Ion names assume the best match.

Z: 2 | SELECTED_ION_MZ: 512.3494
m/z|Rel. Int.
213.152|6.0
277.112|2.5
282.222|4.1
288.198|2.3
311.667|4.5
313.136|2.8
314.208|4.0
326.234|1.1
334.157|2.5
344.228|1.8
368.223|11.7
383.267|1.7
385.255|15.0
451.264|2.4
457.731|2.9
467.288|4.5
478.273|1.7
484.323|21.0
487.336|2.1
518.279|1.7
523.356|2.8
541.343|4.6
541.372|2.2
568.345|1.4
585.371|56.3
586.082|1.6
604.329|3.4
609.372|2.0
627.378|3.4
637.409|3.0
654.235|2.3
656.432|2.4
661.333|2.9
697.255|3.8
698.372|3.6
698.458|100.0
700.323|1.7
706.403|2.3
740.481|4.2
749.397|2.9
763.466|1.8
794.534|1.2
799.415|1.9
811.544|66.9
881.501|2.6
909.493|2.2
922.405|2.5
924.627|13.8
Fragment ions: 288.198 = y2 +LR, 385.255 = y3 +P, 484.323 = y4 +V, 585.371 = y5 +T, 698.458 = y6 +L, 811.544 = y7 +I, 924.627 = y8 +L, 368.223 = y3-NH3, 467.288 = y4-NH3, 568.345 = y5-NH3, 314.208 = int LTV
First choice: VLILTVPLR, confident, 99%
Theoretical neutral mass: 1022.6852 Da
Error: -0.9 ppm
Explained intensity: 75%
Protein match: Band 3 anion transport protein (SLC4A1, P02730)
Position in protein: 862-870
Species: Homo sapiens
Peptide ends: one end was not made by the enzyme
Order not fixed by the main ion series: L8-R9

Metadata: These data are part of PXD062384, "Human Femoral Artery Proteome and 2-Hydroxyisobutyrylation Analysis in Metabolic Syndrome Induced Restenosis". The sample was prepared from Homo sapiens. The proteins were cleaved with trypsin. Mass spectrometer used: timsTOF Pro. Fragment m/z values are singly charged equivalents where a charge could be assigned, and as recorded otherwise.